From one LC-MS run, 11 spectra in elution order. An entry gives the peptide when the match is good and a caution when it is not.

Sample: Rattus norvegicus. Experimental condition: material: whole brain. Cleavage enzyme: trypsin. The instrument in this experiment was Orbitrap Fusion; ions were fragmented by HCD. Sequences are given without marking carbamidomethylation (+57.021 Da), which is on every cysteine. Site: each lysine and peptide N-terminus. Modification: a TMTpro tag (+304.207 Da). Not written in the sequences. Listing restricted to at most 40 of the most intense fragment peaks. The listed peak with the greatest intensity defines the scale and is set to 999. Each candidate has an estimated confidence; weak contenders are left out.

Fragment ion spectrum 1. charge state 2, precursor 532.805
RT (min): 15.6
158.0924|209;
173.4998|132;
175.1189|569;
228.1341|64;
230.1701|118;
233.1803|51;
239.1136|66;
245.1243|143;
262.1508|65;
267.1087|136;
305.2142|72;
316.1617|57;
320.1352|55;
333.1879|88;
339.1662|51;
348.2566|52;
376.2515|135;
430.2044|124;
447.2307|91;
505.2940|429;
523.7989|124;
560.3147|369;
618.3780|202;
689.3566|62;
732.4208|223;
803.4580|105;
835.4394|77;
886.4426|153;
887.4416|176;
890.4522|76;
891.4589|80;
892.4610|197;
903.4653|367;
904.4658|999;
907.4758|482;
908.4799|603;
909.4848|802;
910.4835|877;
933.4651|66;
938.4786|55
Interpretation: ADLQASR, unlikely, 25% or ADIQASR, unlikely, 25% or none of these, possible, 50%
The I/L forms fit the peaks equally well.
Peaks accounted for for the leading candidate: 175.1189: y1; 262.1508: y2; 333.1879: y3; 689.3566: y6; 376.2515: b1; 732.4208: b4; 803.4580: b5; 158.0924: y1-NH3; 245.1243: y2-NH3; 316.1617: y3-NH3; 348.2566: a1; 523.7989: precursor-H2O++; 305.2142: tag ion

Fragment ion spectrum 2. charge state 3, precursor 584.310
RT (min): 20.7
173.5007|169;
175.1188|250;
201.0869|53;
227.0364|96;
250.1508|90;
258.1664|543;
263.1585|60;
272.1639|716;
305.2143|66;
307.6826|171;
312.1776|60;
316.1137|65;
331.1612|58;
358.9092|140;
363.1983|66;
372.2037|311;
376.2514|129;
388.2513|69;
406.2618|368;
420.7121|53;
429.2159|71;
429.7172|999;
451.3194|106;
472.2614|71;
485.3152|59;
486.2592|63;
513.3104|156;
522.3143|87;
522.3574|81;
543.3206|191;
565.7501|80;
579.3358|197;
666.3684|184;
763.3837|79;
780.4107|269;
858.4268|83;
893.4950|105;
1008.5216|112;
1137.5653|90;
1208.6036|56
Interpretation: THAEDLNSGPLHR, confident, 99%
Bond coverage: 11 of 12; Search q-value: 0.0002; Species: Rattus norvegicus
Peaks accounted for: 175.1188: y1; 312.1776: y2; 522.3143: y4; 579.3358: y5; 666.3684: y6; 780.4107: y7; 893.4950: y8; 1008.5216: y9; 1137.5653: y10; 1208.6036: y11; 406.2618: b1; 543.3206: b2; 272.1639: b2++; 307.6826: b3++; 372.2037: b4++; 858.4268: b5; 429.7172: b5++; 486.2592: b6++; 763.3837: y7-NH3; 263.1585: b2-H2O++; 363.1983: b4-H2O++; 420.7121: b5-H2O++; 201.0869: internal AE; 316.1137: internal AED; 305.2143: tag ion

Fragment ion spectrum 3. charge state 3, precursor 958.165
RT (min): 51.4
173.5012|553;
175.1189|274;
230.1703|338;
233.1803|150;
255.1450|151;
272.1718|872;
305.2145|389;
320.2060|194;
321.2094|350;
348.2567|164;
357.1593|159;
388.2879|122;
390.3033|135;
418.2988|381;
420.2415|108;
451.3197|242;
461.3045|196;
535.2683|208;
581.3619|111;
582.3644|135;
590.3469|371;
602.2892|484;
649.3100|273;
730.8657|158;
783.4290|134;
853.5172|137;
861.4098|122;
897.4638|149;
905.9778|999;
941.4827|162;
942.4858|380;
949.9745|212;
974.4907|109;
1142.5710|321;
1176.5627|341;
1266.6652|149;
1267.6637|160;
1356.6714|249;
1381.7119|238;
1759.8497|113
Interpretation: GVEPISLGPEEQRPPPAPDNSEPR, probable, 90%
Bond coverage: 7 of 23; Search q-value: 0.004; Species: Rattus norvegicus
Peaks accounted for: 175.1189: y1; 272.1718: y2; 602.2892: y5; 1176.5627: y11; 730.8657: y13++; 461.3045: b2; 590.3469: b3; 255.1450: y2-NH3; 305.2145: tag ion

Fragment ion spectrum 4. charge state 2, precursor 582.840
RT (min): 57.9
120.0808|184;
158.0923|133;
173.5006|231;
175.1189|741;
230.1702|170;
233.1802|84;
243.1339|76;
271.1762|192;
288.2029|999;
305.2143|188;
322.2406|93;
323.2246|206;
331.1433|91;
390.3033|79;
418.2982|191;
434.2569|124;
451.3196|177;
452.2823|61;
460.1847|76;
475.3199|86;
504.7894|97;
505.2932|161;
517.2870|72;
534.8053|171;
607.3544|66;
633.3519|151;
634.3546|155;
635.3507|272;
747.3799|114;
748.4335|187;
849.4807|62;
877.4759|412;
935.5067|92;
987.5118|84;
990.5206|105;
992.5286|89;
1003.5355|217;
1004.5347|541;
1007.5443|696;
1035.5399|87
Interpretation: LGCLELR, possible, 50% or LGCLEIR, unlikely, 35% or none of these, unlikely, 15%
The I/L forms fit the peaks equally well.
Peaks accounted for for the leading candidate: 175.1189: y1; 288.2029: y2; 747.3799: y6; 418.2982: b1; 475.3199: b2; 635.3507: b3; 748.4335: b4; 877.4759: b5; 158.0923: y1-NH3; 271.1762: y2-NH3; 390.3033: a1; 607.3544: a3; 849.4807: a5; 243.1339: internal LE; 331.1433: internal GCL; 460.1847: internal GCLE; 305.2143: tag ion

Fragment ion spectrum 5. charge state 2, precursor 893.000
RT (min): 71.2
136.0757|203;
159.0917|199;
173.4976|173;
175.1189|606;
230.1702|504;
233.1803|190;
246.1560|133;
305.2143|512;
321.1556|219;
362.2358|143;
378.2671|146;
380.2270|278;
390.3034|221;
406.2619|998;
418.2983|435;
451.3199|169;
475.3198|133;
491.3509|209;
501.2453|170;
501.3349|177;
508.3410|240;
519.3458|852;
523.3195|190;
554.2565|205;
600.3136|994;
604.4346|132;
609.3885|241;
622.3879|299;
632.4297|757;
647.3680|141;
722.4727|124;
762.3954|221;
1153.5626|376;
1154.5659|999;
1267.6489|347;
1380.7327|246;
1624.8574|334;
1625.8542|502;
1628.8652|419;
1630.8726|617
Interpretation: TILPAAAQDVYYR, confident, 99%
Bond coverage: 6 of 12; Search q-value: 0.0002; Species: Rattus norvegicus
Peaks accounted for: 175.1189: y1; 501.2453: y3; 600.3136: y4; 1153.5626: y10; 406.2619: b1; 519.3458: b2; 632.4297: b3; 321.1556: y2-NH3; 501.3349: b2-H2O; 378.2671: a1; 491.3509: a2; 604.4346: a3; 554.2565: internal PAAAQD; 136.0757: immonium Y; 305.2143: tag ion

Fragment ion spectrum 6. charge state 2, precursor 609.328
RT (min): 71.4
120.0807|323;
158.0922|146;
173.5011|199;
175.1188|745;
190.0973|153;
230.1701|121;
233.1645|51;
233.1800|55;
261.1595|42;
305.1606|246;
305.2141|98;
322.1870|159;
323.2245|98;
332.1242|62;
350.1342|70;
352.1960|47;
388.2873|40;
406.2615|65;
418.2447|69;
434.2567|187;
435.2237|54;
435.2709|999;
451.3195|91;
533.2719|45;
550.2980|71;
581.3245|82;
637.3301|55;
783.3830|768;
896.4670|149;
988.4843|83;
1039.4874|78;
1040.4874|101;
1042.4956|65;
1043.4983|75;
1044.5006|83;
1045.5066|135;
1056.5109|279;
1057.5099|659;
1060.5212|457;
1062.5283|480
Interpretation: EFSDIFR, probable, 95%
Bond coverage: 6 of 6; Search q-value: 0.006; Species: Rattus norvegicus
Peaks accounted for: 175.1188: y1; 322.1870: y2; 435.2709: y3; 550.2980: y4; 637.3301: y5; 434.2567: b1; 581.3245: b2; 783.3830: b4; 896.4670: b5; 158.0922: y1-NH3; 305.1606: y2-NH3; 418.2447: y3-NH3; 533.2719: y4-NH3; 406.2615: a1; 233.1645: internal IF-CO; 261.1595: internal IF; 332.1242: internal FSD-H2O; 350.1342: internal FSD; 120.0807: immonium F; 305.2141: tag ion

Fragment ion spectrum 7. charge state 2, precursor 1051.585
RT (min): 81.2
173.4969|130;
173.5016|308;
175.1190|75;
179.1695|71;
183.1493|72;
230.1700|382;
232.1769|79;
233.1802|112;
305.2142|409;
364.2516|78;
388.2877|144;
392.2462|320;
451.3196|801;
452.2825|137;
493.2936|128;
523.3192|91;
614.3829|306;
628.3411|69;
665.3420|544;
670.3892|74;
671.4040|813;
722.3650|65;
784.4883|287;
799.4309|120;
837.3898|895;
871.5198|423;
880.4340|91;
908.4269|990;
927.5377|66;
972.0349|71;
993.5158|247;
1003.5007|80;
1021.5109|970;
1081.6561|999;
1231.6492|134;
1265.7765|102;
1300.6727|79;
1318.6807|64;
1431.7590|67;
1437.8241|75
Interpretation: STGDGDALPLSLGYK, confident, 99%
Bond coverage: 12 of 14; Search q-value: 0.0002
Peaks accounted for: 451.3196: y1; 614.3829: y2; 671.4040: y3; 784.4883: y4; 871.5198: y5; 1081.6561: y7; 1265.7765: y9; 1437.8241: y11; 392.2462: b1; 493.2936: b2; 665.3420: b4; 722.3650: b5; 837.3898: b6; 908.4269: b7; 1021.5109: b8; 1231.6492: b10; 1318.6807: b11; 1431.7590: b12; 1003.5007: b8-H2O; 1300.6727: b11-H2O; 364.2516: a1; 880.4340: a7; 993.5158: a8; 305.2142: tag ion

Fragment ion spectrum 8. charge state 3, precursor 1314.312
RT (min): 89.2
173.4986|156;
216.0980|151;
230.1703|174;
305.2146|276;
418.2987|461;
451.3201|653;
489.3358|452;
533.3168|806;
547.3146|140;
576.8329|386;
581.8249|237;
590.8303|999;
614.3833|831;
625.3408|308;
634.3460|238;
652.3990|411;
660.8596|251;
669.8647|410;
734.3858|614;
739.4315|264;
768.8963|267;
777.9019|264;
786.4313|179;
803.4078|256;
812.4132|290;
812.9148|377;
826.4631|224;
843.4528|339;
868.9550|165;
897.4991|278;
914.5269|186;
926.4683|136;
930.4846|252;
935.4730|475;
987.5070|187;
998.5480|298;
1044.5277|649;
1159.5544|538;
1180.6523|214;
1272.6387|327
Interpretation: LAYSSAM[Oxidation]LSSAESSLDFSQSSSLLNGGSGGDYK, probable, 90%
Bond coverage: 13 of 32; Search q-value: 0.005; Species: Rattus norvegicus
Peaks accounted for: 451.3201: y1; 614.3833: y2; 786.4313: y4; 843.4528: y5; 930.4846: y6; 987.5070: y7; 418.2987: b1; 489.3358: b2; 652.3990: b3; 739.4315: b4; 826.4631: b5; 897.4991: b6; 1044.5277: b7; 1180.6523: b9-CH4SO; 305.2146: tag ion

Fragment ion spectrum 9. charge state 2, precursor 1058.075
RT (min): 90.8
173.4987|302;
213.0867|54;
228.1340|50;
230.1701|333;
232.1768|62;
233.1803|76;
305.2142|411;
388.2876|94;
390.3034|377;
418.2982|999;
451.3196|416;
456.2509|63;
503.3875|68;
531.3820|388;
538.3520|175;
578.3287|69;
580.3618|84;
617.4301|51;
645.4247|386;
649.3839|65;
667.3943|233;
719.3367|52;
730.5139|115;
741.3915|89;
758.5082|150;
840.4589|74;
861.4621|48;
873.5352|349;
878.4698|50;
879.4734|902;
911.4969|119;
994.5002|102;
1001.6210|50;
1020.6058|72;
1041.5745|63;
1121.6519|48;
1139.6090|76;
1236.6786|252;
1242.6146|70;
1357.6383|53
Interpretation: LINIDFTDPDESK, confident, 99%
Bond coverage: 11 of 12; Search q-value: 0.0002; Species: Rattus norvegicus
Peaks accounted for: 451.3196: y1; 538.3520: y2; 667.3943: y3; 879.4734: y5; 994.5002: y6; 1242.6146: y8; 1357.6383: y9; 418.2982: b1; 531.3820: b2; 645.4247: b3; 758.5082: b4; 873.5352: b5; 1020.6058: b6; 1121.6519: b7; 1236.6786: b8; 649.3839: y3-H2O; 861.4621: y5-H2O; 390.3034: a1; 503.3875: a2; 617.4301: a3; 730.5139: a4; 213.0867: internal DP; 228.1340: internal IN; 305.2142: tag ion

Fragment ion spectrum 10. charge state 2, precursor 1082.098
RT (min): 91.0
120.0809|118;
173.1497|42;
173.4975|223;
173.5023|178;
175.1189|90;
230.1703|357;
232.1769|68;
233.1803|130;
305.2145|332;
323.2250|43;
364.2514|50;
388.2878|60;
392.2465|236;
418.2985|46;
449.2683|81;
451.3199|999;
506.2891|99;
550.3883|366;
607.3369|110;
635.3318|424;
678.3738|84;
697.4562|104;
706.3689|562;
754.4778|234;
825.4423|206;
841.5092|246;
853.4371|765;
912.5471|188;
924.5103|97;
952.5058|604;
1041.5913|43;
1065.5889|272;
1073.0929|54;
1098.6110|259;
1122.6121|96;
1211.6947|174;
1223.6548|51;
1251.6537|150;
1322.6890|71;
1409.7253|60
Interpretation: SGGEAFVLGEASGFVK, confident, 99%
Bond coverage: 15 of 15; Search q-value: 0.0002; Species: Rattus norvegicus
Peaks accounted for: 451.3199: y1; 550.3883: y2; 697.4562: y3; 754.4778: y4; 841.5092: y5; 912.5471: y6; 1041.5913: y7; 1098.6110: y8; 1211.6947: y9; 392.2465: b1; 449.2683: b2; 506.2891: b3; 635.3318: b4; 706.3689: b5; 853.4371: b6; 952.5058: b7; 1065.5889: b8; 1122.6121: b9; 1251.6537: b10; 1322.6890: b11; 1409.7253: b12; 364.2514: a1; 607.3369: a4; 678.3738: a5; 825.4423: a6; 924.5103: a7; 1223.6548: a10; 1073.0929: precursor-H2O++; 120.0809: immonium F; 305.2145: tag ion

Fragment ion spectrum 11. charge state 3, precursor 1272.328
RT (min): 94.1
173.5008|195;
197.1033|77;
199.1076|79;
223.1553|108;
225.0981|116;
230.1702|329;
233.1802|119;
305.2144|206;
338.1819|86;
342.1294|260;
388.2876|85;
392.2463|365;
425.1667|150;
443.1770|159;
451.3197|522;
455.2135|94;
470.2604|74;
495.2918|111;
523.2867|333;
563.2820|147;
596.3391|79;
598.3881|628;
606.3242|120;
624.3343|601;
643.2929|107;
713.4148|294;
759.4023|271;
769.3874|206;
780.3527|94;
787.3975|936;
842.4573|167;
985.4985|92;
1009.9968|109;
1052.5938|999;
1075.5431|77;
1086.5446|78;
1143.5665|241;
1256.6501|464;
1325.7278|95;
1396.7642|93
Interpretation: SMTYPTTGIPEDTLSHIGNVASSVPLEDFK, confident, 99%
Bond coverage: 15 of 29; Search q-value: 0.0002; Species: Rattus norvegicus
Peaks accounted for: 451.3197: y1; 598.3881: y2; 713.4148: y3; 842.4573: y4; 1052.5938: y6; 1325.7278: y9; 1396.7642: y10; 392.2463: b1; 523.2867: b2; 624.3343: b3; 787.3975: b4; 985.4985: b6; 1086.5446: b7; 1143.5665: b8; 1256.6501: b9; 606.3242: b3-H2O; 769.3874: b4-H2O; 495.2918: a2; 596.3391: a3; 759.4023: a4; 197.1033: internal SH-CO; 199.1076: internal PT; 225.0981: internal SH; 338.1819: internal LSH; 342.1294: internal PED; 443.1770: internal PEDT; 455.2135: internal IPED; 470.2604: internal PTTGI; 643.2929: internal PEDTLS; 305.2144: tag ion